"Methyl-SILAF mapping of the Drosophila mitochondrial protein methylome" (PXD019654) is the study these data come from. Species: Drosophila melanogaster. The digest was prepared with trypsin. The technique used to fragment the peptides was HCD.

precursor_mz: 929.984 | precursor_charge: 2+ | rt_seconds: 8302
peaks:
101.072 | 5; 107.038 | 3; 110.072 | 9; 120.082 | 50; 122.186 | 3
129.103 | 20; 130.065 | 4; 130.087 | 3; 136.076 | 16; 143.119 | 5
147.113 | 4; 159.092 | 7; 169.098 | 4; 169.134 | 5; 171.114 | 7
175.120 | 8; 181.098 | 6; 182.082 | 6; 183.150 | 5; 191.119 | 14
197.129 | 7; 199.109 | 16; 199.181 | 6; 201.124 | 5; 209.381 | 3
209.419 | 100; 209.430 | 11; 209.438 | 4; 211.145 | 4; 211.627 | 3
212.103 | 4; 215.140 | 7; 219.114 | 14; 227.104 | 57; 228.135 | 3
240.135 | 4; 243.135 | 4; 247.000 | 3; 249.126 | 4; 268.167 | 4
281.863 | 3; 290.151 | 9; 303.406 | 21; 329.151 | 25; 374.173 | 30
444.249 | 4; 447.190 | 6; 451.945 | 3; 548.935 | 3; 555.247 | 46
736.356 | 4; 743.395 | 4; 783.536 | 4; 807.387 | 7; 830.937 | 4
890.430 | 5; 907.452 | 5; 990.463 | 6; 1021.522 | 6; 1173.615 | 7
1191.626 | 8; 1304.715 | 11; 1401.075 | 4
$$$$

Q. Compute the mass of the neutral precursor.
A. 1857.953 Da = 2 × (m/z − 1.00728).

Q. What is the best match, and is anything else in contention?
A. SLDKEYATIIGIPEFY
Posterior probability: 99%

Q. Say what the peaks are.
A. Imm-F 120.082, Imm-Y 136.076, y1 182.082, b2 201.124, internal GIP 268.167, y2 329.151, internal PEF 374.173, b4 444.249, y4 555.247, b6 736.356, b7 807.387, b15-NH3^2+ 830.937, b8-H2O 890.430, b9 1021.522, b11-H2O 1173.615, b11 1191.626, b12 1304.715

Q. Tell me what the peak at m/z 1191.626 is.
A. The ion b11 gives the peak at m/z 1191.626; it corresponds to the first 11 residues (SLDKEYATIIG), charge 1+.

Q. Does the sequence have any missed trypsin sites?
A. The enzyme failed to cut after K4, giving a count of 1.

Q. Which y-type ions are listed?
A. y1, y2 and y4.

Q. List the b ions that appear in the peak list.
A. b2, b4, b6, b7, b9, b11 and b12.